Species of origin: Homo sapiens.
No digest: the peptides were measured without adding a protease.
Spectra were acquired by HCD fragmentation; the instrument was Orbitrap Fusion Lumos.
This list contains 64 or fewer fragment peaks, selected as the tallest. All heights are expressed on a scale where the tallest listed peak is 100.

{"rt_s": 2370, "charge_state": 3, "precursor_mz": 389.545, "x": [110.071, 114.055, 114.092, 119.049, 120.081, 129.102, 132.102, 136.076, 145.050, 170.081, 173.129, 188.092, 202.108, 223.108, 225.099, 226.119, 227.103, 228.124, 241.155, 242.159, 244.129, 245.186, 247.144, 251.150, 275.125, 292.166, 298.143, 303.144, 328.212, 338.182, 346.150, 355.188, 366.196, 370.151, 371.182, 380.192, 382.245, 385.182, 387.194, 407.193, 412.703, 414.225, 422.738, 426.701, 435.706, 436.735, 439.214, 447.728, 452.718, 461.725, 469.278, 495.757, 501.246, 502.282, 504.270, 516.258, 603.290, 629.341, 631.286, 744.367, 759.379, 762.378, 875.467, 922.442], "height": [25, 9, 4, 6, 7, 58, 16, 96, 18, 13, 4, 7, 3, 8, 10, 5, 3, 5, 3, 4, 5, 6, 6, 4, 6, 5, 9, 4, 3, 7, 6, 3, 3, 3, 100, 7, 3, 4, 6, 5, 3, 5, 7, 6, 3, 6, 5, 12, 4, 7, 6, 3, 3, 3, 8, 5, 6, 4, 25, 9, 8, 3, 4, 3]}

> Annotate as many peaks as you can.
* 132.102 = y1 +I
* 245.186 = y2 +L
* 382.245 = y3 +H
* 469.278 = y4 +S
* 875.467 = y7 +DKY
* 502.282 = y8²⁺ +K
* 292.166 = b2 +YK
* 407.193 = b3 +D
* 922.442 = b7
* 461.725 = b7²⁺
* 114.092 = y1-H2O
* 452.718 = b7-H2O²⁺
* 338.182 = internal-SHL
* 501.246 = internal-YSHL
* 516.258 = internal-KYSH
* 110.071 = imm. H
* 136.076 = imm. Y

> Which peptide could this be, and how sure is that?
YKDKYSHLI
How sure: 99%

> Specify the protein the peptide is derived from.
Sperm-associated antigen 7 (SPAG7, O75391), residues 163 to 171.

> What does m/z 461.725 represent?
The ion b7²⁺ gives the peak at m/z 461.725; it corresponds to the first 7 residues (YKDKYSH), charge 2+.

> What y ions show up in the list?
y1, y2, y3, y4, y7 and y8.

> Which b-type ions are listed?
b2, b3 and b7.